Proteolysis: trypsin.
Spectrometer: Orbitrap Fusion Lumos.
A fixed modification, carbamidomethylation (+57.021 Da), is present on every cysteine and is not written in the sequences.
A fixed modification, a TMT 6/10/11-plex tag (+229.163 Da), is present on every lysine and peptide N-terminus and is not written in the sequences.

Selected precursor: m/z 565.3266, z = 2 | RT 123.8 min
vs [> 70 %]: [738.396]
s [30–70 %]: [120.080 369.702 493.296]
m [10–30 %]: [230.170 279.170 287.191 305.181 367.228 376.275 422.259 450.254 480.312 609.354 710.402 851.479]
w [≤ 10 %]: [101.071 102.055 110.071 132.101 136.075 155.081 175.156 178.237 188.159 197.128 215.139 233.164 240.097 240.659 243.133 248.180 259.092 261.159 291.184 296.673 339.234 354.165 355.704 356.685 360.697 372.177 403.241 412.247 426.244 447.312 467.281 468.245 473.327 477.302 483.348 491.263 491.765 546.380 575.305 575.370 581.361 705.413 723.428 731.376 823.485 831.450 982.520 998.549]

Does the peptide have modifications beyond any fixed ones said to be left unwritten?
No, none.

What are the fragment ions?
738.396 (b4), 120.080 (imm(F)), 369.702 (b4^2+), 851.479 (b5), 609.354 (b3), 230.170 (whole tag), 279.170 (y2), 367.228 (b1), 710.402 (a4), 480.312 (b2), 823.485 (a5), 102.055 (imm(E)), 426.244 (b5^2+), 132.101 (y1), 110.071 (imm(H)), 243.133 (int(LE)), 339.234 (a1), 360.697 (b4-H2O^2+), 215.139 (int(LE-CO)), 998.549 (b6), 261.159 (y2-H2O), 259.092 (int(EE)), 372.177 (int(LEE)), 581.361 (a3), 354.165 (int(LEE-H2O))

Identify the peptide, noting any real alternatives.
HLEEIFL (secure, 99%)

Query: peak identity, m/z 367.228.
That's b1 at m/z 367.228, in other words the first residue (H), charge 1+.

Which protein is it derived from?
Solute carrier family 7 member 13 (LOC101096635, A0ABI7XTZ2), residues 472 to 478.

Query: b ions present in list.
b1, b2, b3, b4, b5 and b6.

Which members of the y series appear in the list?
y1 and y2.